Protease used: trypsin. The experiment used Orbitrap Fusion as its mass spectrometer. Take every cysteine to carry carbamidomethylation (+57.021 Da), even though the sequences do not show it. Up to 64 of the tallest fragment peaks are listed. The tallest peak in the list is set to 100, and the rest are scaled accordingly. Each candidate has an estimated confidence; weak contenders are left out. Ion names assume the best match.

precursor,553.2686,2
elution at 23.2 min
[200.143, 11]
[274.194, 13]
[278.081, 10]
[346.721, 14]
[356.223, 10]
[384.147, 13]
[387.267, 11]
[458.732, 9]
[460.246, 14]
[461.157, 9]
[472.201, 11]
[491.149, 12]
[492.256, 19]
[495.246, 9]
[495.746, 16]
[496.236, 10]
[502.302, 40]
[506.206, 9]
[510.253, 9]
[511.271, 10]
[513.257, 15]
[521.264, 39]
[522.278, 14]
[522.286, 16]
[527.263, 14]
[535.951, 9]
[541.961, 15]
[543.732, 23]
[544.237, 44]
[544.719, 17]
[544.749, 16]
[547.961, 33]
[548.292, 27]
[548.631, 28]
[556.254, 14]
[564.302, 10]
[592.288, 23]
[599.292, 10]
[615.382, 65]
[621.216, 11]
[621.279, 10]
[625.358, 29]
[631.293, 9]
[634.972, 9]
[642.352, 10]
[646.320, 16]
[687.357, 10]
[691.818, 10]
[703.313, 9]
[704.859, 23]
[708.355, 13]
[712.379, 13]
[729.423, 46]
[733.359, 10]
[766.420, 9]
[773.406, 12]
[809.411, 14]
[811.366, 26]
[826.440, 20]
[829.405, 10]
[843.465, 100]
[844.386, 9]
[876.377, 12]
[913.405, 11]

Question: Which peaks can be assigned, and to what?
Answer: y7 = 843.465 | y5 = 615.382 | y6 = 729.423 | y4 = 502.302 | parent-CH4SO 2+ = 521.264 | y7-NH3 = 826.440 | y8 2+ = 495.746 | parent-NH3 2+ = 544.749 | b4 = 491.149 | b8-H2O = 913.405 | y3 = 387.267

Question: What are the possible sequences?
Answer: DM[+15.9949]NNIDLVR
Confidence: 0.99